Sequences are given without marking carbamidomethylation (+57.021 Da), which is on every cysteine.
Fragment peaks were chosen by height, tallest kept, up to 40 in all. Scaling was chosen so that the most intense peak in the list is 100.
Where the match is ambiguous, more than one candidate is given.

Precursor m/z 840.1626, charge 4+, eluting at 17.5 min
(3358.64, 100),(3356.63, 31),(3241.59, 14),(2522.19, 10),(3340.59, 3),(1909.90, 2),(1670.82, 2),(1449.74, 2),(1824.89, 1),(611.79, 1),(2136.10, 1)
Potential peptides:
- DPNEKRDHMVLLEFVTAAGIT[Formyl]HGMDELYK	very low
- DPNEKRDHMVLLEFVT[Formyl]AAGITHGMDELYK	very low
The fragments leave the site open.
Precursor neutral mass: 3356.621 Da
Matched peaks (first sequence):
* 611.79 = b10++
* 1909.90 = y17
* 2136.10 = y19

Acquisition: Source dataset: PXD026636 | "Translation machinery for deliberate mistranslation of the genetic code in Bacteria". Source organism: Escherichia coli. Recorded for this sample: material: affinity-purified GFP-mCherry reporter protein; extract: trypsin and chymotrypsin digest. Protease for the digest: trypsin. The data come from timsTOF Pro.